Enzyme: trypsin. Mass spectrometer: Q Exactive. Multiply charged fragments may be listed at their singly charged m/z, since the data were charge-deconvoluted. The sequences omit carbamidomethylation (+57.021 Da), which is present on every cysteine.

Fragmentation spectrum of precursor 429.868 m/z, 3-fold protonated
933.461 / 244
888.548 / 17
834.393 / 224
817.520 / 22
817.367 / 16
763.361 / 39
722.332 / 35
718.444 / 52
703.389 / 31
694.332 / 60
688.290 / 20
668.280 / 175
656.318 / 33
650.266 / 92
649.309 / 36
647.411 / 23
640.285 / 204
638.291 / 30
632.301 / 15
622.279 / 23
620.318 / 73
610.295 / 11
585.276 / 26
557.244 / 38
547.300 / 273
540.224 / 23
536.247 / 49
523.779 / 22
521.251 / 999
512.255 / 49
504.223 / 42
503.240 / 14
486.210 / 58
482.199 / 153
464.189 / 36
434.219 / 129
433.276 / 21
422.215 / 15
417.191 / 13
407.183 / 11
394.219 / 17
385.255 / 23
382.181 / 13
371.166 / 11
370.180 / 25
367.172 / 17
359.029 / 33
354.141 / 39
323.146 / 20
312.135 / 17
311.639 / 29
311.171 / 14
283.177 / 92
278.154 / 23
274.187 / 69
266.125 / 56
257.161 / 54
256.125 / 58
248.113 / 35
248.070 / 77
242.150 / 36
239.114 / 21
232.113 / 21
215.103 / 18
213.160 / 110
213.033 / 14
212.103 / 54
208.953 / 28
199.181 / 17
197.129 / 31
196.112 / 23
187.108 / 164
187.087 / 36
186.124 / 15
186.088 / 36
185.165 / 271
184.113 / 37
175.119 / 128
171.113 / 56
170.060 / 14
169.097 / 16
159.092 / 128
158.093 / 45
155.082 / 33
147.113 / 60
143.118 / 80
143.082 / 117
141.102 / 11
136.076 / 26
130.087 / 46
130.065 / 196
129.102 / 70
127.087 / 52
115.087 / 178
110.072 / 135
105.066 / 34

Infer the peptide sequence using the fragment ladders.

The precursor ion at m/z 429.868 carries charge 3+, so its neutral mass is 1286.582 Da.

y series, reading in from the C-terminus, initial value water plus a proton (19.018):
y1 175.119: +156.101 = R
y2 274.187: +99.068 = V
y3 434.219: +160.032 = C(+57.02)
y4 521.251: +87.032 = S
y5 620.318: +99.067 = V
MH+ - last y ion: 667.27 = an open gap

b series, reading in from the N-terminus, initial value a proton (1.007):
b? 266.125: +265.118 = a gap that may be H + Q (this step gives no order)
b? 367.172: +101.047 = T
b? 482.199: +115.027 = D
b? 668.280: +186.081 = W

Combined: [265.118 Da]TDWVSCVR. These steps give only the mass of each gap.

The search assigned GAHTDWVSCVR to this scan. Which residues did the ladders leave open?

GAH weighs 265.117, for the gap of 265.118.
Total: 1286.583 Da calculated, 1286.582 Da from the precursor.

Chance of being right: 99%
Labelled peaks: 175.119: y1; 274.187: y2; 434.219: y3; 521.251: y4; 620.318: y5; 266.125: b3; 367.172: b4; 482.199: b5; 668.280: b6; 557.244: b10++; 158.093: y1-NH3; 257.161: y2-NH3; 417.191: y3-NH3; 503.240: y4-H2O; 504.223: y4-NH3; 248.113: b3-H2O; 464.189: b5-H2O; 650.266: b6-H2O; 640.285: a6; 354.141: HTD internal; 540.224: HTDW internal; 110.072: imm H; 159.092: imm W